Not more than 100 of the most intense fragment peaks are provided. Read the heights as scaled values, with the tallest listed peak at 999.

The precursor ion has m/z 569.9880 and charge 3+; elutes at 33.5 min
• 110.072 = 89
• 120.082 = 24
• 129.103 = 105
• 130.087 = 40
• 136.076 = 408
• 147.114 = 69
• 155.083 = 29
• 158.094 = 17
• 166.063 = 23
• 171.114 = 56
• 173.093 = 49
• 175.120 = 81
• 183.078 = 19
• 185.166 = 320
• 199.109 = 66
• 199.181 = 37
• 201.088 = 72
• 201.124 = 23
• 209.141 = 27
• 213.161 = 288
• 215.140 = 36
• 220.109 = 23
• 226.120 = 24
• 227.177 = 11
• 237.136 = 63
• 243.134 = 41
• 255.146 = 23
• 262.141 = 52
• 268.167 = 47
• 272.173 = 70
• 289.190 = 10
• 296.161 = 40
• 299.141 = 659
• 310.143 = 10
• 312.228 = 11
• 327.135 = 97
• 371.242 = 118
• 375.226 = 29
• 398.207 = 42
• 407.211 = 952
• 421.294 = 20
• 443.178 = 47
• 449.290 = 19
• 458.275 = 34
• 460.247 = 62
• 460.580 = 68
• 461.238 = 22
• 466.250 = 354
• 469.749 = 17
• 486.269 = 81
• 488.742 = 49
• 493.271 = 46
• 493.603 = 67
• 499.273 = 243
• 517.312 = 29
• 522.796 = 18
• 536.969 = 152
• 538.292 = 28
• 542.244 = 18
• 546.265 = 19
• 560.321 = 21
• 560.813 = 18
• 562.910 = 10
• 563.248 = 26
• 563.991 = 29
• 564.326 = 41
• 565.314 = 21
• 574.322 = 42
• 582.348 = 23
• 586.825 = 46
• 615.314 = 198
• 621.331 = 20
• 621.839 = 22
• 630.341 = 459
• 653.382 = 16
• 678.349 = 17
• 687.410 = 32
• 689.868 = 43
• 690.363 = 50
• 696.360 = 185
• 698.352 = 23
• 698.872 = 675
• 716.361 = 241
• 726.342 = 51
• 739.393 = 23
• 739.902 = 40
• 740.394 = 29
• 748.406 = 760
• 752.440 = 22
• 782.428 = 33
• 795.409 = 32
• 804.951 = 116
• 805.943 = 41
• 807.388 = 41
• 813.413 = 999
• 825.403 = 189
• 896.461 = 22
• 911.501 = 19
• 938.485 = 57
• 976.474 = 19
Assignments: y1 +R at 175.120; y4 +TQL at 517.312; y7^2 +REL at 458.275; y8^2 +E at 522.796; y9^2 +Q at 586.825; y10^2 +S at 630.341; y11^2 +H at 698.872; y11^3 at 466.250; y12^2 +V at 748.406; y12^3 at 499.273; y13^2 +L at 804.951; y13^3 at 536.969; b2 +VL at 213.161; b3 +V at 312.228; b4 +H at 449.290; y1-NH3 at 158.094; y10-H2O^2 at 621.331; y11-H2O^2 at 689.868; y11-NH3^2 at 690.363; a2 at 185.166; a4 at 421.294; precursor-H2O^3 at 563.991; imm(H) at 110.072; precursor-H2O^3+i at 564.326
Potential peptides:
1. VLVHSQERELTQLR: secure
Calculated mass: 1706.9428 Da
Precursor mass error: -0.3 ppm
Share of listed intensity explained: 38%
Bonds covered: 9 of 13
Neutral mass: 1706.942 Da
Order not fixed by the main ion series: R8-L10, T11-L13

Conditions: Origin (species): Homo sapiens. Cleavage enzyme: trypsin. Fragmentation type: HCD.